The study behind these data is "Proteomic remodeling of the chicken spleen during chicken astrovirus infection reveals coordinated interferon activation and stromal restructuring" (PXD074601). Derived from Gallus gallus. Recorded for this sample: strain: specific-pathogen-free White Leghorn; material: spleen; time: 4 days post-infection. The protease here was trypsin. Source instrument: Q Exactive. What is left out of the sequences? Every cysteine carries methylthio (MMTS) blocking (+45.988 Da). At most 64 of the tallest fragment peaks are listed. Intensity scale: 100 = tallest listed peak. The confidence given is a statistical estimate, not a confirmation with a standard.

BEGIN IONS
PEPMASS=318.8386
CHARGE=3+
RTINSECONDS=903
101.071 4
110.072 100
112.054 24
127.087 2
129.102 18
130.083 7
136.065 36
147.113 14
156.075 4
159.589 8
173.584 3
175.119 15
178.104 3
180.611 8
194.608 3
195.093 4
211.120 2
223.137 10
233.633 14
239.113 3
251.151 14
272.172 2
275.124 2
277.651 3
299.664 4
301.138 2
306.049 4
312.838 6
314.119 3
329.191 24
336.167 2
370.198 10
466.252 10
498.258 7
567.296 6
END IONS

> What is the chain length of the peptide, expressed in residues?
It has 8 residues.

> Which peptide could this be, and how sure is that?
HLHTHGPR
Confidence: 99%
Could also be: -

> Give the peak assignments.
110.072 (imm. H); 329.191 (y(3)); 175.119 (y(1)); 251.151 (b(2)); 466.252 (y(4)); 370.198 (b(3)-H2O); 312.838 (precursor-H2O+++); 567.296 (y(5)); 239.113 (int(HT)); 194.608 (b(3)++); 272.172 (y(2)); 211.120 (int(HT-CO))